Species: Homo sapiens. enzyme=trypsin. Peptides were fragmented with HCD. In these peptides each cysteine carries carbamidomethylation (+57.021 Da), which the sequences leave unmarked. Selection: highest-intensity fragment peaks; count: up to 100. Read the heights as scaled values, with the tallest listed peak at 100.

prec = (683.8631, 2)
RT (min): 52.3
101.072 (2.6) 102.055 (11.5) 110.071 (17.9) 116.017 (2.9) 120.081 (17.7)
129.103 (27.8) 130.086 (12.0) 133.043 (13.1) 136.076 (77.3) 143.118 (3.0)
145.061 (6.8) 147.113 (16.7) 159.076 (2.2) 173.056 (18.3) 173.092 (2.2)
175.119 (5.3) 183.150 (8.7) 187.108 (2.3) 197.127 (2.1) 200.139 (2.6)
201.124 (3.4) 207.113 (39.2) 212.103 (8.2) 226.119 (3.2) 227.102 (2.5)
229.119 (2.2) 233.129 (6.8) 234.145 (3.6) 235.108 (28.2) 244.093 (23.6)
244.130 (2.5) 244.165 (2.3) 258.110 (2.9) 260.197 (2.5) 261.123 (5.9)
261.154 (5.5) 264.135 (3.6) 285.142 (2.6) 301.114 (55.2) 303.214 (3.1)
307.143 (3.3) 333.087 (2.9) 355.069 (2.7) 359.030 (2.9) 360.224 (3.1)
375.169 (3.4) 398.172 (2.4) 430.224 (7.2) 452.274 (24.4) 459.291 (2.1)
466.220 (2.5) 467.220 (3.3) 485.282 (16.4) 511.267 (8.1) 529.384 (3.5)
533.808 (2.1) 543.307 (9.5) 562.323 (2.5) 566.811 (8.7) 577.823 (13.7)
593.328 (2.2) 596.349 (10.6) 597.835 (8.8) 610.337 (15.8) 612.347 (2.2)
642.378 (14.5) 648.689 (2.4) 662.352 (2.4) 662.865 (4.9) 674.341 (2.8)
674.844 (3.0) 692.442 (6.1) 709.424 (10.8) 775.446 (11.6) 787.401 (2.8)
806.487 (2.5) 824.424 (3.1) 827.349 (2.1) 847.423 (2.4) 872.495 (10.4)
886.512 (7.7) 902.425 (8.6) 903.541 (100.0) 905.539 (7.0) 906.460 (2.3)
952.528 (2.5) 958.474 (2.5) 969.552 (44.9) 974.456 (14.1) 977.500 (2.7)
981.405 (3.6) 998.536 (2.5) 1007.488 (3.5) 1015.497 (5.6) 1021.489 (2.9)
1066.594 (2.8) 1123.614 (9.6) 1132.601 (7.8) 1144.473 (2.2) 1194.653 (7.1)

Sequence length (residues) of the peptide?
11 residues.

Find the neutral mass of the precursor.
1365.712 Da, where the mass equals 2 times (m/z − 1.00728).

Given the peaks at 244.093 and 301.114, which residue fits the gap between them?
Difference 57.021, in line with glycine (G) (residue mass 57.021).

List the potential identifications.
(carb)-EAGYPNYLIRK
Probability: 98%

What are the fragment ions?
mz,ion
102.055,Imm-E
129.103,y1-H2O
130.086,y1-NH3
136.076,Imm-Y
145.061,a1
147.113,y1
173.056,b1
212.103,internal-PN
233.129,internal-YP-CO
244.093,b2
261.123,internal-YP
301.114,b3
303.214,y2
375.169,internal-YPN
452.274,y7^2+
529.384,y4
533.808,y8^2+
597.835,y10^2+
692.442,y5
806.487,y6
886.512,y7-NH3
903.541,y7
1066.594,y8
1194.653,y10
Probably co-isolated: SFYPYIHVVNK, 2+, precursor 683.86. Ions: b2 235.108, y2 261.154, y3 360.224, b3 398.172, y4 459.291, y5 596.349, y7 872.495, y8 969.552